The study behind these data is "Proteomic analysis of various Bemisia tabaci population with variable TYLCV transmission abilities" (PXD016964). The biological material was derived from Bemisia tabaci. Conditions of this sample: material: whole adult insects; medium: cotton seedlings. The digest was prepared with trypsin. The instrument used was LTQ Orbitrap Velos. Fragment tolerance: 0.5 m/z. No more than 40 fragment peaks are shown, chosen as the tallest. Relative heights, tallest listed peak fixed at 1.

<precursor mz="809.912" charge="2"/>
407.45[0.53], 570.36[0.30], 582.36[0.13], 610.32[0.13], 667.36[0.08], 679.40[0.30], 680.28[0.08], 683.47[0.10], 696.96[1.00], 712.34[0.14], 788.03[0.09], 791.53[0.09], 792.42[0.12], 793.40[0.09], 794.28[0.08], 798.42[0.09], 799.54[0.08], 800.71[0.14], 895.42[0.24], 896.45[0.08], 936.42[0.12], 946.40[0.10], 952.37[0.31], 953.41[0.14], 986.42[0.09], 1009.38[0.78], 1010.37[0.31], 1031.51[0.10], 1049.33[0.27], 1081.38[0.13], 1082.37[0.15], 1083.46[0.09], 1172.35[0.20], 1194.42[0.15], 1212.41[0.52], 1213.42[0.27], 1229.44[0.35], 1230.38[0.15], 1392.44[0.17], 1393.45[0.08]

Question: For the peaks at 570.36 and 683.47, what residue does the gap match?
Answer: Peak-to-peak difference 113.11; matches leucine or isoleucine (L/I), residue mass 113.08.

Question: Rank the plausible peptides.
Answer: LLYGYGGPDLYPYK
Match probability: 0.99

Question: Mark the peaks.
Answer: 407.45: y3, 570.36: y4, 683.47: y5, 798.42: y6, 895.42: y7, 952.37: y8, 1009.38: y9, 1172.35: y10, 1229.44: y11, 1392.44: y12, 696.96: y12^2, 610.32: b5, 667.36: b6, 936.42: b9, 1049.33: b10, 1212.41: b11, 1031.51: b10-H2O, 1194.42: b11-H2O, 582.36: a5, 800.71: precursor-H2O^2, 896.45: y7 M+1, 953.41: y8 M+1, 1010.37: y9 M+1, 1213.42: b11 M+1, 1230.38: y11 M+1, 1393.45: y12 M+1

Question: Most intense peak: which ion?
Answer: m/z: 696.96 | Ion: y12^2 | Description: the last 12 residues (YGYGGPDLYPYK), charge 2+

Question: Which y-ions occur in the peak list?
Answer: y3, y4, y5, y6, y7, y8, y9, y10, y11 and y12.

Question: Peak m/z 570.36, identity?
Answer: Ion y4 is the peak at m/z 570.36: the last 4 residues (YPYK), charge 1+.

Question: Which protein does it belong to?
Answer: Uncharacterized protein (BEMITA_LOCUS11033, A0A9P0C6C8), residues 57 to 70.